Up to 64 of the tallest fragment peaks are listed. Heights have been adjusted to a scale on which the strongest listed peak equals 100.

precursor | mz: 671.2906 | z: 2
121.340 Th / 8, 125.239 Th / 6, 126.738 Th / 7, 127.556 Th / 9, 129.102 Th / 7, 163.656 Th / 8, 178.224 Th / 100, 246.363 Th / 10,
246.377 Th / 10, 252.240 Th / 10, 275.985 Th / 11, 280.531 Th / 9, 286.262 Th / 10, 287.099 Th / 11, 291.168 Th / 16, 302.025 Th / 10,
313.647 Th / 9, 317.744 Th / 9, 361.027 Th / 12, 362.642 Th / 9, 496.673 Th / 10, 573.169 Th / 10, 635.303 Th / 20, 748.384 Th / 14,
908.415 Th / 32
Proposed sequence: DGNFC[Carbamidomethyl]LTQDGSK (prob. 90%)
PTMs: carbamidomethylation on C5
Chemical formula: C54H84N16O22S
Monoisotopic mass: 1340.5667 Da
Matched intensity: 27%
From protein: LCCL domain-containing protein (PBANKA_1319500, A0A509AWE4)
Location: 276-287
Taxon: Plasmodium berghei
Measured neutral mass: 1340.567 Da
Assigned peaks:
| m/z | ion |
|---|---|
| 129.102 | y1-H2O+ |
| 287.099 | b3+ |
| 291.168 | y3+ |
| 635.303 | y6+ |
| 748.384 | y7+ |
| 908.415 | y8+ |

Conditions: Biological source: Plasmodium berghei ANKA. Sample details: strain: ANKA. Proteolysis: trypsin. These spectra were measured on Orbitrap Fusion Lumos.